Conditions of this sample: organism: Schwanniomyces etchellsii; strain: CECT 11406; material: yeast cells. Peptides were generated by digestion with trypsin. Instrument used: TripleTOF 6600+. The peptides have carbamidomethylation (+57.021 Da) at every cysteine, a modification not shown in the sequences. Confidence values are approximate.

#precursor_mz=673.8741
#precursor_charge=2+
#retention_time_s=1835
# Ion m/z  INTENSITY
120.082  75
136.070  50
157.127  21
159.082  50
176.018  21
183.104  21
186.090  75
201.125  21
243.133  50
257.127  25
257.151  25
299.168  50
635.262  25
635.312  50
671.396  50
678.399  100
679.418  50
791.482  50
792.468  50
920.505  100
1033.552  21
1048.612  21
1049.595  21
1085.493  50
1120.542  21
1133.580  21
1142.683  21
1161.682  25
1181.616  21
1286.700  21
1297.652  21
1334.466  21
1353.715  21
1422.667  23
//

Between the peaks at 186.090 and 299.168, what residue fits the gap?
A difference of 113.078 is observed; it matches leucine or isoleucine (L/I), residue mass 113.084.

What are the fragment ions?
  186.090 b2
  299.168 b3
  678.399 y5
  791.482 y6
  920.505 y7
  1161.682 y9

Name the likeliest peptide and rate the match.
ANLQELINIYR (confident, 99%)

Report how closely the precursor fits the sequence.
By calculation the m/z is 673.8750, which means an error of -1.3 ppm.